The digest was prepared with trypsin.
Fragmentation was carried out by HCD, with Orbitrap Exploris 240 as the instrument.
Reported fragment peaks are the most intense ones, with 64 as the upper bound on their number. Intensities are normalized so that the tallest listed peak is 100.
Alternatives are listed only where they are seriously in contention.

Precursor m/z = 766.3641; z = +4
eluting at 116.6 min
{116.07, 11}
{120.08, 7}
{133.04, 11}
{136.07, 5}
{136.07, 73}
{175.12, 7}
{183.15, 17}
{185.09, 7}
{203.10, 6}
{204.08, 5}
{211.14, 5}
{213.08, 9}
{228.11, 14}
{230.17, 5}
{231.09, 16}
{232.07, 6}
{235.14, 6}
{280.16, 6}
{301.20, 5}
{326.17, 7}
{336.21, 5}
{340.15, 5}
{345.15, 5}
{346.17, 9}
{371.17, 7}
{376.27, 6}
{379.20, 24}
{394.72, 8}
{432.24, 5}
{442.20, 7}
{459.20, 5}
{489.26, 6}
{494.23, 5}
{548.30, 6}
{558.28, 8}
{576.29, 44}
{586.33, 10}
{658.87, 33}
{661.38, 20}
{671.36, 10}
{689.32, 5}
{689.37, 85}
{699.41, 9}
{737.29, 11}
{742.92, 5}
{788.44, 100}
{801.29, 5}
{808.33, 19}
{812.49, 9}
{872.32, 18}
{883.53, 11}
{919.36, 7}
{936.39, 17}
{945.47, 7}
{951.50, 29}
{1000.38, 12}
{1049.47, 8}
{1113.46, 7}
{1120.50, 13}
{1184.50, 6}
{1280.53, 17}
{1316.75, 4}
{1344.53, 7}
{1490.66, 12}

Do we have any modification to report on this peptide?
Yes, it has a TMT 6/10/11-plex tag on the N-terminus, carbamidomethylation on C15, carbamidomethylation on C20 and oxidation on M21.

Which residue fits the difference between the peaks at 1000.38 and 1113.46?
Gap 113.08: leucine or isoleucine (L/I), residue mass 113.08.

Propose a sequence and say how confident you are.
(tmt)-AMGSIVYVTEIDPIC(cam)ALQAC(cam)M(ox)DGFR
Estimated probability: 0.99
Also possible: none

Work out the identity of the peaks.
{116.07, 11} ?
{120.08, 7} imm(F)
{133.04, 11} imm(C(cam))
{136.07, 5} ?
{136.07, 73} imm(Y)
{175.12, 7} y_1
{183.15, 17} int. PI-CO
{185.09, 7} int. DP-CO
{203.10, 6} int. TE-CO
{204.08, 5} int. C(cam)A-CO
{211.14, 5} int. PI
{213.08, 9} int. DP
{228.11, 14} ?
{230.17, 5} whole tag
{231.09, 16} int. TE
{232.07, 6} int. C(cam)A
{235.14, 6} ?
{280.16, 6} ?
{301.20, 5} b_1
{326.17, 7} int. IDP
{336.21, 5} ?
{340.15, 5} ?
{345.15, 5} int. IC(cam)A
{346.17, 9} ?
{371.17, 7} int. PIC(cam)
{376.27, 6} ?
{379.20, 24} y_3
{394.72, 8} ?
{432.24, 5} b_2
{442.20, 7} int. PIC(cam)A
{459.20, 5} int. TEID
{489.26, 6} b_3
{494.23, 5} y_4
{548.30, 6} a_4
{558.28, 8} b_4-H2O
{576.29, 44} b_4
{586.33, 10} ?
{658.87, 33} ?
{661.38, 20} a_5
{671.36, 10} b_5-H2O
{689.32, 5} ?
{689.37, 85} b_5
{699.41, 9} ?
{737.29, 11} y_6-CH4SO
{742.92, 5} ?
{788.44, 100} b_6
{801.29, 5} y_6
{808.33, 19} y_7-CH4SO
{812.49, 9} ?
{872.32, 18} y_7
{883.53, 11} ?
{919.36, 7} ?
{936.39, 17} y_8-CH4SO
{945.47, 7} ?
{951.50, 29} b_7
{1000.38, 12} y_8
{1049.47, 8} y_9-CH4SO
{1113.46, 7} y_9
{1120.50, 13} y_10-CH4SO
{1184.50, 6} y_10
{1280.53, 17} y_11-CH4SO
{1316.75, 4} ?
{1344.53, 7} y_11
{1490.66, 12} y_13-CH4SO

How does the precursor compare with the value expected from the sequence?
The m/z should be 766.3719 in theory, so the error is -10.2 ppm.